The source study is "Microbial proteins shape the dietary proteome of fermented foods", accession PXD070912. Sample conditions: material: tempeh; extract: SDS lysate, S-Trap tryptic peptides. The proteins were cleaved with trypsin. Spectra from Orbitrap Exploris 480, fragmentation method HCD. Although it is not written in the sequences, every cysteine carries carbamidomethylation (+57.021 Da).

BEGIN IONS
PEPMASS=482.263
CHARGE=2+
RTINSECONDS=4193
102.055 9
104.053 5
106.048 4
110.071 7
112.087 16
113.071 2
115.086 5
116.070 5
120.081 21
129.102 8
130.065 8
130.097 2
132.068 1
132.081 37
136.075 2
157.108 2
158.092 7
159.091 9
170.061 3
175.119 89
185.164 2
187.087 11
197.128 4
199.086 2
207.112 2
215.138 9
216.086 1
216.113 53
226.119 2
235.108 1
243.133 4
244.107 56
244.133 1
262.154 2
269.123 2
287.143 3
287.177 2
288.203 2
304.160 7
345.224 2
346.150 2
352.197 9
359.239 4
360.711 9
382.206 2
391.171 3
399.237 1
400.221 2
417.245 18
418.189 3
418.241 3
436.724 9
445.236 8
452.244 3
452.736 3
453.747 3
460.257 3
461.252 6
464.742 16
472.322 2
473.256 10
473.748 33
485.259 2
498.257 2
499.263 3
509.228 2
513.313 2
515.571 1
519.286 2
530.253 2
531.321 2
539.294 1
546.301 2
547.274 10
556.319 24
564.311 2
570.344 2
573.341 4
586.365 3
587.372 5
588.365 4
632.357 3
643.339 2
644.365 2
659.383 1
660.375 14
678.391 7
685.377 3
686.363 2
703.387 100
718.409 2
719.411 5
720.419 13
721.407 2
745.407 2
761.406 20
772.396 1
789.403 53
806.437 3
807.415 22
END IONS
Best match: GWFRIER [0.50]; else GWFRLER [0.50]
The I/L forms fit the peaks equally well.
Peaks accounted for (best match): 102.055 -> Imm-E, 112.087 -> Imm-R-NH3, 120.081 -> Imm-F, 157.108 -> y1-H2O, 158.092 -> y1-NH3, 159.091 -> Imm-W, 175.119 -> y1, 215.138 -> int IE-CO, 216.113 -> a2, 243.133 -> int IE, 244.107 -> b2, 287.177 -> y4++, 304.160 -> y2, 352.197 -> y5-NH3++, 360.711 -> y5++, 391.171 -> b3, 399.237 -> y3-H2O, 400.221 -> y3-NH3, 417.245 -> y3, 445.236 -> y6-NH3++, 453.747 -> y6++, 473.256 -> parent-H2O++, 473.748 -> parent-NH3++, 530.253 -> b4-NH3, 546.301 -> int FRIE, 547.274 -> b4, 556.319 -> y4-NH3, 573.341 -> y4, 643.339 -> b5-NH3, 703.387 -> y5-NH3, 720.419 -> y5, 761.406 -> a6, 789.403 -> b6